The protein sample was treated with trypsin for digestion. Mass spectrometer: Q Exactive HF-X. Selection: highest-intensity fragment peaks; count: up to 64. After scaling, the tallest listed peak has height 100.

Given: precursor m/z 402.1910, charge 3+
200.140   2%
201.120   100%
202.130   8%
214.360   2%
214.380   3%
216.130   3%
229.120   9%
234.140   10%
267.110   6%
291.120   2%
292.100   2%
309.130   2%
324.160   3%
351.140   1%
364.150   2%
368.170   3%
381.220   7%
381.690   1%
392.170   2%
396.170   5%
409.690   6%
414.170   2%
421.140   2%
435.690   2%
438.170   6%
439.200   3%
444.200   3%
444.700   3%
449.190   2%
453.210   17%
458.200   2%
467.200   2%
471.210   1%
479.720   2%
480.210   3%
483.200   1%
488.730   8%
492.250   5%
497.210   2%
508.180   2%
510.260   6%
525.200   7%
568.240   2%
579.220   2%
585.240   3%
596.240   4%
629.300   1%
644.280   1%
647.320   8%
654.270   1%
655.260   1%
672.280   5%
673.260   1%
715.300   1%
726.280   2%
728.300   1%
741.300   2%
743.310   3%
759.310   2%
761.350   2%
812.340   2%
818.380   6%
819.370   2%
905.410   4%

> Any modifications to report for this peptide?
None to report.

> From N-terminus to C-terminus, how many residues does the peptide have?
The peptide is 11 residues long.

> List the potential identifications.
{"DIASGNHEFSK": "99%"}

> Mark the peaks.
201.120 a2, 216.130 y2-H2O, 229.120 b2, 267.110 int. HE, 309.130 int. GNH, 324.160 y5(2+), 364.150 int. EFS, 381.220 y3, 409.690 y7(2+), 444.200 b5, 444.700 y8-NH3(2+), 453.210 y8(2+), 479.720 y9-H2O(2+), 480.210 y9-NH3(2+), 488.730 y9(2+), 492.250 y4-H2O, 510.260 y4, 629.300 y5-H2O, 647.320 y5, 761.350 y6, 818.380 y7, 905.410 y8

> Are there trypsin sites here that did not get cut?
None.

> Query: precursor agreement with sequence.
Error in ppm: -0.7 (calculated m/z 402.1913).

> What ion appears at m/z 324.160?
m/z 324.160: y5(2+), the last 5 residues (HEFSK), charge 2+.